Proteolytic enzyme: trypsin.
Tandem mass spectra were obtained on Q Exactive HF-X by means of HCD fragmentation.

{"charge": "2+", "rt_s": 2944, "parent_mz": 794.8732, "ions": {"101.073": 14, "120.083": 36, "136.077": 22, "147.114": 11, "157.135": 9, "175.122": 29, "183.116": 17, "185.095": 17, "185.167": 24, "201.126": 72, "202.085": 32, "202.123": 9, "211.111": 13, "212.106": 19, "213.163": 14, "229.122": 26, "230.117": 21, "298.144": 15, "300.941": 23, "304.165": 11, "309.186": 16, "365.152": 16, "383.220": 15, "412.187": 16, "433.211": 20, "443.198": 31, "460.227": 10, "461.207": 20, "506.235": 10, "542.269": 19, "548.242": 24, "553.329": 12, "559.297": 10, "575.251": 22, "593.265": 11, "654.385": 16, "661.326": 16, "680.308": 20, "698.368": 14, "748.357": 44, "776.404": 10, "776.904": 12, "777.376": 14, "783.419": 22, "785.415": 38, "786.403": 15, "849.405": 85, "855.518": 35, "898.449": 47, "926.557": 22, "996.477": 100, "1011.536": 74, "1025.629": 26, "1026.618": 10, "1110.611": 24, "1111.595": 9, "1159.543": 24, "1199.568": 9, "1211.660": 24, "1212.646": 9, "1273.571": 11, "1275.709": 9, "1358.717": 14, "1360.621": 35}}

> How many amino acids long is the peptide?
The peptide has 13 residues.

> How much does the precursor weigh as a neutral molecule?
The expression (m/z − 1.00728) × 2 evaluates to 1587.732 Da.

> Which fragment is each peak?
175.122 (y(1)); 304.165 (y(2)); 433.211 (y(3)); 548.242 (y(4)); 661.326 (y(5)); 748.357 (y(6)); 849.405 (y(7)); 996.477 (y(8)); 1159.543 (y(9)); 1360.621 (y(11)); 229.122 (b(2)); 593.265 (b(5)); 211.111 (b(2)-H2O); 298.144 (b(3)-H2O); 412.187 (b(4)-H2O); 575.251 (b(5)-H2O); 201.126 (a(2)); 202.085 (internal SN); 365.152 (internal SNY); 120.083 (imm F); 136.077 (imm Y)

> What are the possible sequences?
EVSNYFTSLDEER (prob. 99%)

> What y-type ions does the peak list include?
y1, y2, y3, y4, y5, y6, y7, y8, y9 and y11.

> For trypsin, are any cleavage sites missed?
There are none.